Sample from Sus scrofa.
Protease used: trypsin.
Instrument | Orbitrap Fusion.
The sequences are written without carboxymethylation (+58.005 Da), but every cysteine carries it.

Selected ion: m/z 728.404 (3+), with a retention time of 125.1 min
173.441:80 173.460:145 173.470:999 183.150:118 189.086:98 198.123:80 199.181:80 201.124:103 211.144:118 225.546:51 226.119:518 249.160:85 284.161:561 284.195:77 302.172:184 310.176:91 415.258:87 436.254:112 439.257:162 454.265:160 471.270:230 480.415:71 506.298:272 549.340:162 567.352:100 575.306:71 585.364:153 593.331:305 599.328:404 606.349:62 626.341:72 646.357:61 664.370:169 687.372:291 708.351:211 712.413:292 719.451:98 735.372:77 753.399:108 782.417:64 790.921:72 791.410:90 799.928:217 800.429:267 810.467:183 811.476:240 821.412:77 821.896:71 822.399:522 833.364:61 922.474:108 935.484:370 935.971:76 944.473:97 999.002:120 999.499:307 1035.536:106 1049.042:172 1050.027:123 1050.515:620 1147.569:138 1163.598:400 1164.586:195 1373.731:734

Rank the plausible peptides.
STILGLPQPLLDLNDSPVYK
Conf.: very high, 99%
Alternative assignments: n/a

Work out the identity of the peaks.
mz,ion
310.176,y2
506.298,y4
593.331,y5
708.351,y6
822.399,y7
935.484,y8
1050.515,y9
1163.598,y10
1373.731,y12
687.372,y12^2
799.928,y14^2
189.086,b2
302.172,b3
415.258,b4
585.364,b6
810.467,b8
790.921,y14-H2O^2
791.410,y14-NH3^2
284.161,b3-H2O
454.265,b5-H2O
567.352,b6-H2O
183.150,int LP-CO
198.123,int PQ-CO
211.144,int LP
226.119,int PQ
284.195,int ILG
436.254,int LPQP
439.257,int PLLD
549.340,int PQPLL
664.370,int PQPLLD
800.429,y14^2 iso1

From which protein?
Exportin-5 (A0A8D1AZF2), residues 807 to 826 (not unique: other genes encoding it, 7).

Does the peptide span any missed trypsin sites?
None.